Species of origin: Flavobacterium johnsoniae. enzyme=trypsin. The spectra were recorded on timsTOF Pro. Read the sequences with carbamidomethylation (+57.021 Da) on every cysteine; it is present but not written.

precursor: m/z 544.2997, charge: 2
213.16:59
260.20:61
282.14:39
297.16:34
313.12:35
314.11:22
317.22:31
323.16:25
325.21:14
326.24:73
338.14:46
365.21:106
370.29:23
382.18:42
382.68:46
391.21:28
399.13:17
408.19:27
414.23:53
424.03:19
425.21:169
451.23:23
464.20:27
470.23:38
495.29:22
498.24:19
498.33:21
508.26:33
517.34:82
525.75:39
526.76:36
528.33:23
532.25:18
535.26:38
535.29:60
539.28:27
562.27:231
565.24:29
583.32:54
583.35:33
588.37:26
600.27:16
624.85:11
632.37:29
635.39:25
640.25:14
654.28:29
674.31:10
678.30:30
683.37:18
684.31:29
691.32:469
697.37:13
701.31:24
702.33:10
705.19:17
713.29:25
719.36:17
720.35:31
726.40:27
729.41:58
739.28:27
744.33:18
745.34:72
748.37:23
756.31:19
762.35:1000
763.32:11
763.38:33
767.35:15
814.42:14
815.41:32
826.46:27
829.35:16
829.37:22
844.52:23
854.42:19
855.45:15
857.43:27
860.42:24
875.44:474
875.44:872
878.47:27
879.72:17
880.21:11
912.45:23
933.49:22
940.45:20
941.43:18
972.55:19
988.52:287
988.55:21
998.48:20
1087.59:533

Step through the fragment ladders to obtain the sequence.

The neutral mass of the precursor (m/z 544.2997, 2+) is 1086.585 Da.

y ions in order from the C-terminus, measured from water plus a proton (19.018):
y? 425.21: +406.19 = an open gap
y? 562.27: +137.06 = H
y? 691.32: +129.05 = E
y? 762.35: +71.03 = A
y? 875.44: +113.09 = L/I
y? 988.52: +113.08 = L/I
How far from the last y ion to MH+? 99.07 = V

b ions: N-terminus first, starting mass one proton (1.007):
b2 213.16: +212.15 = perhaps L/I + V (order unknown)
b3 326.24: +113.08 = L/I

What the steps support is VLLAEH<gap 406.19>; they leave the rest open. Leu and Ile weigh the same, so both are written L.

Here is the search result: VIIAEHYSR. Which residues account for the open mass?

Gap 406.19 -> YSR (406.196)
Peptide mass: 1086.582 Da (calculated).

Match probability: 99%
Annotated peaks: 425.21 y(3) +YSR; 562.27 y(4) +H; 691.32 y(5) +E; 762.35 y(6) +A; 875.44 y(7) +I; 988.52 y(8) +I; 213.16 b(2) +VI; 326.24 b(3) +I; 408.19 y(3)-NH3; 857.43 y(7)-H2O; 535.29 parent-H2O^2; 1087.59 parent; 338.14 int AEH; 451.23 int IAEH